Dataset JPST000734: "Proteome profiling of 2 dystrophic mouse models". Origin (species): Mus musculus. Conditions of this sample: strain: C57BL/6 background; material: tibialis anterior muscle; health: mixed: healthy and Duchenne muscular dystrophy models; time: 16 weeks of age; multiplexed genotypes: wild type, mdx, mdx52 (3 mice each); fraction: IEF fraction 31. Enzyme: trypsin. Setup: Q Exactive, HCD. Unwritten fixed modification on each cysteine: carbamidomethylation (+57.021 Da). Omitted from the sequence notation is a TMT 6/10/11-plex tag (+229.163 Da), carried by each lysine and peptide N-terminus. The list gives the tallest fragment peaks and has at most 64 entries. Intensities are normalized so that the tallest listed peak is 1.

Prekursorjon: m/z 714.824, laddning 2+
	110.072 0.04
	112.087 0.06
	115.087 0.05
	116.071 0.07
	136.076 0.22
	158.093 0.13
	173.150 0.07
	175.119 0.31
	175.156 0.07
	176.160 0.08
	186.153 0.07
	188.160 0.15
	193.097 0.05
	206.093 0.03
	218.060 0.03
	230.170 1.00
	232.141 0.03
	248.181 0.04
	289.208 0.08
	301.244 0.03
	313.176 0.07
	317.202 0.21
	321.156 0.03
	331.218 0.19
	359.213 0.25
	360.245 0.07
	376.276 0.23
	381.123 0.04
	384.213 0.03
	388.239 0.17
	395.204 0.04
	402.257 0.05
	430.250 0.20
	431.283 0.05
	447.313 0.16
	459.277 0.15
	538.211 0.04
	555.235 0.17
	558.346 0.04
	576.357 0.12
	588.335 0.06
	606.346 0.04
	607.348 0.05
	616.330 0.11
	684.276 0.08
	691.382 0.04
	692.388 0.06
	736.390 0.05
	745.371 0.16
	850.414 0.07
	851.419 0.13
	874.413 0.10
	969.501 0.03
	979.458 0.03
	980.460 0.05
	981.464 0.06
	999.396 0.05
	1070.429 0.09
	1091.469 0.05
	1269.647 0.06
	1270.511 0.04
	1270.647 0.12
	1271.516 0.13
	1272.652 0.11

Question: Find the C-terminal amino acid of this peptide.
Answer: Arginine, written R.

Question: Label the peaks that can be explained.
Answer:
cleaved tag	230.170
y1	175.119
b1	359.213
imm Y	136.076
b2	430.250
a1	331.218
y4	555.235
b4	745.371
y1-17	158.093
b3	616.330
b5	874.413
y8	1070.429
y5	684.276
imm R-17	112.087
a3	588.335
a2	402.257
y7	999.396
b7	1091.469
internal CGY	381.123
y4-17	538.211
y3	395.204
y2-17	321.156

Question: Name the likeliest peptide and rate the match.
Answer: EAWEECGYR
Probability: 99%

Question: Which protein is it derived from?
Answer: Uridine diphosphate glucose pyrophosphatase NUDT14 (Nudt14, Q9D142), residues 122 to 130.

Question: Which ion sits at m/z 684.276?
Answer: Ion: y5. m/z: 684.276. Corresponds to the last 5 residues (ECGYR), charge 1+.

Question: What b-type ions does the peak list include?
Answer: b1, b2, b3, b4, b5 and b7.

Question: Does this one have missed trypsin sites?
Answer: None present.